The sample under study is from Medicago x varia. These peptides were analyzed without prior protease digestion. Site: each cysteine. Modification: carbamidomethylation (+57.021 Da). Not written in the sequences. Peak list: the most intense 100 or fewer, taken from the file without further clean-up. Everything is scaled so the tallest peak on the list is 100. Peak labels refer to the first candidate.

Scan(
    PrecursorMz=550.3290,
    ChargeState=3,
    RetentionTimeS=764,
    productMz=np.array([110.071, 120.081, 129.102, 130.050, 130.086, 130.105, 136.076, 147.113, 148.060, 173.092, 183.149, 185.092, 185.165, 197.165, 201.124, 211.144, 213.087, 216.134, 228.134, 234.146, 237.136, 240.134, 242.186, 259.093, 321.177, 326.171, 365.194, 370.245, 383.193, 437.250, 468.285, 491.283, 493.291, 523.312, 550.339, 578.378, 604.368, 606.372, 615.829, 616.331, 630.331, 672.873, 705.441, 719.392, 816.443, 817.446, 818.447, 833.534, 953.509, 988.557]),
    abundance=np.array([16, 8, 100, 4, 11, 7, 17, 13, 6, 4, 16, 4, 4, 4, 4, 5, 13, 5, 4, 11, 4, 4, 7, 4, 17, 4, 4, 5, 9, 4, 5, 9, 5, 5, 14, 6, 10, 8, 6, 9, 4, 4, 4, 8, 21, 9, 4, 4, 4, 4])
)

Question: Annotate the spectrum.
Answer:
* 110.071 = immonium H
* 129.102 = y(1)-H2O
* 130.086 = y(1)-NH3
* 130.105 = y(1)-H2O 13C
* 147.113 = y(1)
* 211.144 = b(2)-NH3
* 216.134 = y(2)-H2O
* 234.146 = y(2)
* 237.136 = y(5)-H2O^2+
* 321.177 = y(3)
* 326.171 = internal-PDI
* 365.194 = internal-QVH
* 370.245 = internal-LKQ
* 383.193 = internal-PDIG
* 491.283 = y(5)
* 493.291 = internal-KQVH
* 523.312 = b(9)^2+
* 604.368 = y(6)
* 719.392 = y(7)
* 816.443 = y(8)
* 817.446 = y(8) 13C
* 818.447 = y(8) 13C2
* 833.534 = b(7)
* 953.509 = y(9)

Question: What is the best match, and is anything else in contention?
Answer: KVLKQVHPDIGISSK
How sure: confident
Not ruled out: nothing close